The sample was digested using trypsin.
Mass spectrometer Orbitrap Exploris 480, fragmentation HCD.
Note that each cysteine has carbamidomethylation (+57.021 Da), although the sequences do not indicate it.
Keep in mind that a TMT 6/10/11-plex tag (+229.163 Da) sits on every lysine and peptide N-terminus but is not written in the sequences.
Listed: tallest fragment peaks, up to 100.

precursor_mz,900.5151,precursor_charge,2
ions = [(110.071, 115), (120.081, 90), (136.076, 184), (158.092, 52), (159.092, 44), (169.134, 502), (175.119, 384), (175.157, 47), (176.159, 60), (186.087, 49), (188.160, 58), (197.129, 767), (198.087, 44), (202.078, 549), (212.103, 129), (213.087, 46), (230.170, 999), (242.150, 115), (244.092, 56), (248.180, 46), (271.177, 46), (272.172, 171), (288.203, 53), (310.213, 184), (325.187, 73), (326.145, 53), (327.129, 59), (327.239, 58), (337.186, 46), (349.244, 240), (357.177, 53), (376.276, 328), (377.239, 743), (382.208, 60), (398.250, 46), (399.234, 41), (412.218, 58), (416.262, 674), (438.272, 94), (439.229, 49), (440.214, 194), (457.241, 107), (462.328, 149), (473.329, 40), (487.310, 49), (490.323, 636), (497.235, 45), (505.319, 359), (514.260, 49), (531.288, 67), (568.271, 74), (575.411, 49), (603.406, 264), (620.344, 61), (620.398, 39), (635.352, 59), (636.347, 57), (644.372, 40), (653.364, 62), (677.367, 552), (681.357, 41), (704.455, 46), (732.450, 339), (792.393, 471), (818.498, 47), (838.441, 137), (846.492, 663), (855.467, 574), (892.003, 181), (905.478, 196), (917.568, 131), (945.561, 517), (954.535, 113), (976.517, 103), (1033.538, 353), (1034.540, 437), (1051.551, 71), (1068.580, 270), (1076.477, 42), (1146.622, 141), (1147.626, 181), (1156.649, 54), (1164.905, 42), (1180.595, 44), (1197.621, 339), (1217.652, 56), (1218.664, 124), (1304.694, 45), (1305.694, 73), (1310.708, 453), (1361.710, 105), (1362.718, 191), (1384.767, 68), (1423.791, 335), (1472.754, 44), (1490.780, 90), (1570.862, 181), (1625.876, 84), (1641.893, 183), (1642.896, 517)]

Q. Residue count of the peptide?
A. Residue count: 13.

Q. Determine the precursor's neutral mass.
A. First m/z − 1.00728, then × 2: 1799.016 Da.

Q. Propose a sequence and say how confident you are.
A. FIIENVPNIDQIR (prob. 99%)

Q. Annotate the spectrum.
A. intact tag 230.170, int. VP 197.129, b1 377.239, y3 416.262, b5 846.492, b2 490.323, y7 855.467, b6 945.561, int. VP-CO 169.134, y11 1310.708, y1 175.119, b4 732.450, y10 1197.621, y12 1423.791, y9 1068.580, b3 603.406, a1 349.244, int. ENVP 440.214, parent-NH3++ 892.003, a2 462.328, y7-NH3 838.441, a6 917.568, int. PN 212.103, int. QI 242.150, y8 954.535, imm. F 120.081, int. PNIDQ 568.271, int. PNI 325.187, y9-NH3 1051.551, b10 1384.767, y4 531.288, int. EN 244.092, b8 1156.649, y2 288.203, int. IEN 357.177, y1-NH3 158.092, a3 575.411, y4-NH3 514.260, a5 818.498, y3-H2O 398.250, y2-NH3 271.177, a4 704.455, y10-NH3 1180.595, int. PNIDQI 681.357, y3-NH3 399.234, y5 644.372

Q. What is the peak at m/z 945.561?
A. Peak at m/z 945.561, assigned b6: the first 6 residues (FIIENV), charge 1+.

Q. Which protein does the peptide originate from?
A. Glutamate-1-semialdehyde 2,1-aminomutase (hemL, A0AAD1DVB4, Chryseobacterium indologenes), residues 100 to 112.

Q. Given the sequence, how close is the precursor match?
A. The mass error is +0.7 ppm, as the calculated m/z is 900.5145.